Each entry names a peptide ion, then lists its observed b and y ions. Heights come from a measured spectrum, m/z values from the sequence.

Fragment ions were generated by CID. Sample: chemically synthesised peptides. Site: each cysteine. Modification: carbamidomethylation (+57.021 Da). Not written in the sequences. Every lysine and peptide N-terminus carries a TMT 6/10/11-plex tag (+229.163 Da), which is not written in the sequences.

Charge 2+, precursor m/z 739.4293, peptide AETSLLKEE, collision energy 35
301.207 100 b1+
430.250 240 b2+
430.768 40 y5++
531.298 110 b3+
601.381 679 b7++
618.330 150 b4+
634.361 330 y3+
665.903 999 b8++
747.445 150 y4+
844.498 230 b6+
860.529 120 y5+
947.561 210 y6+
1048.609 330 y7+
1177.651 210 y8+

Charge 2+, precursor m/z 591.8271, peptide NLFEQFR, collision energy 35
175.119 90 y1+
322.187 60 y2+
344.213 340 b1+
450.246 639 y3+
457.297 500 b2+
579.289 130 y4+
604.366 460 b3+
726.357 320 y5+
733.408 999 b4+
839.441 290 y6+
861.467 699 b5+
1008.535 280 b6+

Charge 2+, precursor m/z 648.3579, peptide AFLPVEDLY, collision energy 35
295.165 36 y2+
410.192 36 y3+
539.235 107 y4+
561.360 500 b3+
638.303 36 y5+
658.413 36 b4+
735.356 178 y6+
757.481 285 b5+
848.440 71 y7+
886.524 107 b6+
1001.551 999 b7+
1114.635 107 b8+

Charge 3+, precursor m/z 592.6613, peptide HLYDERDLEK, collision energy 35
367.229 20 b1+
376.276 40 y1+
445.269 100 y5++
480.313 20 b2+
505.318 30 y2+
509.790 999 y6++
522.277 20 b6++
567.304 10 y7++
579.791 40 b7++
618.402 40 y3+
643.377 20 b3+
648.835 20 y8++
700.854 20 b9++
705.377 40 y9++
733.429 40 y4+
758.403 440 b4+
887.446 10 b5+

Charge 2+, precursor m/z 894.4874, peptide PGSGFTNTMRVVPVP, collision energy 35
312.192 10 y3+
384.244 20 b2+
471.276 30 b3+
528.298 30 b4+
630.842 20 y11++
639.827 170 b10++
659.353 20 y12++
666.430 40 y6+
675.366 150 b5+
689.361 190 b11++
702.869 10 y13++
738.895 609 b12++
776.414 50 b6+
787.422 380 b13++
797.470 40 y7+
836.956 999 b14++
991.505 60 b8+
1012.561 40 y9+
1113.609 70 y10+
1122.545 30 b9+
1260.677 40 y11+
1278.646 10 b10+
1317.698 70 y12+
1377.715 20 b11+
1404.730 30 y13+
1461.752 30 y14+
1476.783 140 b12+